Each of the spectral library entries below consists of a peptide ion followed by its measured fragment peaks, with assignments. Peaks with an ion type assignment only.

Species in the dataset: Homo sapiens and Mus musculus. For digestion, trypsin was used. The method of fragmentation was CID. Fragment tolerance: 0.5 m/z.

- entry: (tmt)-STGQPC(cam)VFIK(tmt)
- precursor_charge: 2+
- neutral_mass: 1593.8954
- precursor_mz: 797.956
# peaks
(376.22,414) "y1"
(377.28,36) "y1 13C"
(418.21,73) "b2"
(475.34,108) "b3"
(489.42,137) "y2"
(575.23,202) "a4"
(585.38,36) "b4-H2O"
(603.23,782) "b4"
(604.37,86) "b4 13C"
(636.34,355) "y3"
(700.40,26) "b5"
(735.45,79) "y4"
(788.91,264) "prec-H2O^2"
(860.36,96) "b6"
(959.35,206) "b7"
(992.58,1000) "y6"
(993.60,256) "y6 13C"
(1103.46,34) "y7-NH3"
(1106.47,189) "b8"
(1107.55,70) "b8 13C"
(1120.66,56) "y7"
(1177.55,142) "y8"
(1178.65,24) "y8 13C"
(1219.41,247) "b9"
(1220.44,74) "b9 13C"
(1278.46,120) "y9"
(1279.56,23) "y9 13C"
Est. probability: 99%

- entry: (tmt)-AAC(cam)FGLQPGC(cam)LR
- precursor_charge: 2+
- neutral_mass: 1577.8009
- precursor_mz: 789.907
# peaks
(273.28,31) "a1"
(301.31,108) "b1"
(344.31,35) "a2"
(372.22,152) "b2"
(504.20,59) "a3"
(532.10,203) "b3"
(533.16,32) "b3 13C"
(585.29,150) "y5-NH3"
(602.13,483) "y5"
(603.06,50) "y5 13C"
(651.15,30) "a4"
(679.26,90) "b4"
(713.29,49) "y6-NH3"
(730.15,63) "y6"
(736.10,172) "b5"
(737.30,43) "b5 13C"
(780.88,110) "prec-H2O^2"
(843.33,80) "y7"
(849.42,244) "b6"
(850.35,31) "b6 13C"
(900.37,223) "y8"
(949.49,91) "a7"
(960.25,28) "b7-NH3"
(977.44,1000) "b7"
(978.56,260) "b7 13C"
(1047.43,240) "y9"
(1207.38,247) "y10"
(1208.34,67) "y10 13C"
(1278.41,204) "y11"
(1279.46,125) "y11 13C"
Est. probability: 99%